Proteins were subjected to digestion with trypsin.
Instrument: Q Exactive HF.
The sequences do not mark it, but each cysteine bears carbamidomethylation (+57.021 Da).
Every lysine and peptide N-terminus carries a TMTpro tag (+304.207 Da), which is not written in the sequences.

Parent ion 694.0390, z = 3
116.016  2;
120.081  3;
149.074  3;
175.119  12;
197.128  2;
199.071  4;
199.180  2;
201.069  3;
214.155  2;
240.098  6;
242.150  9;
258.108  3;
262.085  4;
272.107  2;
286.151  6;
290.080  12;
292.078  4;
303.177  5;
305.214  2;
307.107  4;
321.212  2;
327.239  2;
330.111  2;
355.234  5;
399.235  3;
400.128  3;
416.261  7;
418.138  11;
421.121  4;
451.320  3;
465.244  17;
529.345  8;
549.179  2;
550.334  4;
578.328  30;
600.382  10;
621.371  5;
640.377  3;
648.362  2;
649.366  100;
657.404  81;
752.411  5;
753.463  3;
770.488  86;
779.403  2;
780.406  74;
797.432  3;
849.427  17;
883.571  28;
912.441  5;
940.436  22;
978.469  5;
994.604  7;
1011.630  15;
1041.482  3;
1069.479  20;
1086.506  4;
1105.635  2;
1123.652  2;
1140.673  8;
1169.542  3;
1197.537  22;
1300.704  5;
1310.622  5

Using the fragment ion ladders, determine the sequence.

Neutral precursor mass: 2079.095 Da, from m/z 694.0390 at charge 3+.

The y ladder begins at 19.018 (water plus a proton) and is read from the C-terminus:
y1 175.119: +156.101 = R
y2 303.177: +128.058 = Q
y3 416.261: +113.084 = L/I
y4 529.345: +113.084 = L/I
y5 600.382: +71.037 = A
y6 657.404: +57.022 = G
y7 770.488: +113.084 = L/I
y8 883.571: +113.083 = L/I
y9 1011.630: +128.059 = Q
y10 1140.673: +129.043 = E
y11 1300.704: +160.031 = C(+57.02)
Gap between the last y ion and the whole peptide (MH+): 779.40 = a gap that this step does not resolve

From the N-terminus, the b series, with one proton (1.007) as its origin:
b1 465.244: +464.237 = C(+57.02) with the terminal +304.21
b2 578.328: +113.084 = L/I
b3 649.366: +71.038 = A
b4 780.406: +131.040 = M
b5 940.436: +160.030 = C(+57.02)
b6 1069.479: +129.043 = E
b7 1197.537: +128.058 = Q
b8 1310.622: +113.085 = L/I

The matching sequence is CLAMCEQILGALLQR, which has a calculated mass of 2079.096 Da. Caveat: nothing in these steps tells L from I.

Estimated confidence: 99%
Fragment matches: y1 175.12, y2 303.18, y3 416.26, y4 529.35, y5 600.38, y6 657.40, y7 770.49, y8 883.57, y9 1011.63, y10 1140.67, y11 1300.70, b1 465.24, b2 578.33, b3 649.37, b4 780.41, b5 940.44, b6 1069.48, b7 1197.54, b8 1310.62, y2-NH3 286.15, y3-NH3 399.24, y6-NH3 640.38, y7-NH3 753.46, y9-NH3 994.60, y10-NH3 1123.65, a2 550.33, a3 621.37, a4 752.41, a5 912.44, a6 1041.48, a7 1169.54, internal QI-CO 214.16, internal EQ-H2O 240.10, internal QI 242.15, internal EQ 258.11, internal CE-CO 262.09, internal CE 290.08, internal MC 292.08, internal QIL 355.23, internal CEQ-H2O 400.13, internal CEQ 418.14, internal MCE 421.12, internal MCEQ 549.18, whole tag 305.21